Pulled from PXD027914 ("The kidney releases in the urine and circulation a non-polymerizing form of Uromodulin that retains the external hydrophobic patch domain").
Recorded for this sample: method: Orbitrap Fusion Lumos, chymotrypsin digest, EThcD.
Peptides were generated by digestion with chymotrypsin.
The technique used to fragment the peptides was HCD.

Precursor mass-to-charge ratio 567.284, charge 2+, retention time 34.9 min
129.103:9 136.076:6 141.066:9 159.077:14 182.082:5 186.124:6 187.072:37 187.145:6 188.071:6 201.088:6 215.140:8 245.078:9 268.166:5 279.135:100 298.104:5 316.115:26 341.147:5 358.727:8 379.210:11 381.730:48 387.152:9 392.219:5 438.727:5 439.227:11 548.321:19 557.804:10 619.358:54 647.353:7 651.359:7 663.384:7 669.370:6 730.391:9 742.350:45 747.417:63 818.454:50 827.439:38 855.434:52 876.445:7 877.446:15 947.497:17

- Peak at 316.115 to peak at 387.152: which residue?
  The two peaks differ by 71.037; this matches alanine (A), residue mass 71.037.

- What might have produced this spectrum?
  ADEAQARIPY
How sure: 99%

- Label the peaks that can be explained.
  136.076 is immonium Y, 159.077 is a2, 182.082 is y1, 187.072 is b2, 201.088 is int. EA, 245.078 is int. DE, 279.135 is y2, 298.104 is b3-H2O, 316.115 is b3, 387.152 is b4, 392.219 is y3, 548.321 is y4, 619.358 is y5, 730.391 is y6-NH3, 742.350 is b7, 747.417 is y6, 818.454 is y7, 827.439 is a8, 855.434 is b8, 947.497 is y8